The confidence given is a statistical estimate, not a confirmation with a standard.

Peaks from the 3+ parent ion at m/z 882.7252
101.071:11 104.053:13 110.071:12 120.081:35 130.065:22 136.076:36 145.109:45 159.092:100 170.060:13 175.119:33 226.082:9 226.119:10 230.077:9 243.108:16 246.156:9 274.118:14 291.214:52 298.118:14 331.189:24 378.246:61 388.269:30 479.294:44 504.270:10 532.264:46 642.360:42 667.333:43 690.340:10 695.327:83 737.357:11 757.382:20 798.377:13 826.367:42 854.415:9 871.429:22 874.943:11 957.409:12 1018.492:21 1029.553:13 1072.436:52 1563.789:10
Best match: (itraq4)-WSNYMMDWQNQFNDYTSK(itraq4), probability 99%
Elemental formula: C113[13C]6H164N28[15N]2O35S2
Theoretical neutral mass: 2645.1559 Da
Protein match: Cholinesterase (Bche, Q03311)
Taxon: Mus musculus
Ions assigned: immonium W 159.092, b4 695.327, y2 378.246, y1 291.214, b7 1072.436, b3 532.264, intact tag 145.109, y3 479.294, a4 667.333, b5 826.367, y4 642.360, immonium Y 136.076, immonium F 120.081, b1 331.189, y6 871.429, y7 1018.492, y5 757.382, int QN 243.108, immonium M 104.053, a5 798.377, b6 957.409, immonium Q 101.071, a3 504.270, int ND 230.077

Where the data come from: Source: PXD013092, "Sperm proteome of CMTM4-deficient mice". The sample comes from Mus musculus. Cleavage enzyme: trypsin. Spectra from Q Exactive.